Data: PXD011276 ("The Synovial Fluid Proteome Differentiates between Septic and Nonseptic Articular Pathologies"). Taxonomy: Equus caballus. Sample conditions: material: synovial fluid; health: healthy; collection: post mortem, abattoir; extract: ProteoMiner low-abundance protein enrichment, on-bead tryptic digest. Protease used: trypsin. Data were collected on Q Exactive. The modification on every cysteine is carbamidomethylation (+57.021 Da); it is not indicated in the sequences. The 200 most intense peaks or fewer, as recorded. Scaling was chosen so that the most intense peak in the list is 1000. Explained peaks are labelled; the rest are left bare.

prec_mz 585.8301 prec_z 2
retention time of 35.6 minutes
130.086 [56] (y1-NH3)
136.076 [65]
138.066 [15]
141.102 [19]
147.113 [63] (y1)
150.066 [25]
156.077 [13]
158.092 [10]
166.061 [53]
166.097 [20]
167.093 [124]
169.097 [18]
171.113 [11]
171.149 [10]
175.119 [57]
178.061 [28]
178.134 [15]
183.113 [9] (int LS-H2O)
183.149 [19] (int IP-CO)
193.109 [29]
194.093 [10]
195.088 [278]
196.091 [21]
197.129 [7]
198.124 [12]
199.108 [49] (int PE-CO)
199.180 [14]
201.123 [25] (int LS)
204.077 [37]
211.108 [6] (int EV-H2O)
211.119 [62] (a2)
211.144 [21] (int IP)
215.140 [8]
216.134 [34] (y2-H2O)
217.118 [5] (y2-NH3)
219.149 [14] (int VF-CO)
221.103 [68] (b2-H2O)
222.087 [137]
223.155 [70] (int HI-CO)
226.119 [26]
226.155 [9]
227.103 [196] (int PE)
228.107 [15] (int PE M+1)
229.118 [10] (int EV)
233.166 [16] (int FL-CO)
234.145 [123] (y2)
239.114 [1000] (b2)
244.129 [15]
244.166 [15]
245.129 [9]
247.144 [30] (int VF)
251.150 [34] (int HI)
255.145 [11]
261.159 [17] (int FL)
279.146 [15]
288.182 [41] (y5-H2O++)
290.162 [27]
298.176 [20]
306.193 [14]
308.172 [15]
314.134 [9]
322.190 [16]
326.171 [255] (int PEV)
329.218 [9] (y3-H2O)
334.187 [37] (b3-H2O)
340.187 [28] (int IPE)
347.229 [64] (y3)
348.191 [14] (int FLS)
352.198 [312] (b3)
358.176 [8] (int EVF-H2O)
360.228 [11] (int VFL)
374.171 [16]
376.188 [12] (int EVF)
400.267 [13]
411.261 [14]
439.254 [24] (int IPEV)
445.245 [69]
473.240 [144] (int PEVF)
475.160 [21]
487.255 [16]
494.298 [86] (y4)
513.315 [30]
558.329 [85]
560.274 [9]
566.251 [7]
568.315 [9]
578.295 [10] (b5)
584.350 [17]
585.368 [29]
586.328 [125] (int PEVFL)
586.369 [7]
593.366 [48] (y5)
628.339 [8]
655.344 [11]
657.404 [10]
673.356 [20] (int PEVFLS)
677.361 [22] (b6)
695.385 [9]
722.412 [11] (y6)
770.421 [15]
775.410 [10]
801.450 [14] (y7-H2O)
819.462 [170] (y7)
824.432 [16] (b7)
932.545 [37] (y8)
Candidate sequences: {"THIPEVFLSK": "near certain"}
Modifications: none; Formula: C55H87N13O15; Error: +1.0 ppm; Protein match: Vitamin D-binding protein (GC, F6T0P6); Position in protein: 368-377; Protein's organism: Equus caballus; Precursor neutral mass: 1169.646 Da; Stretches of unproven order: T1-H2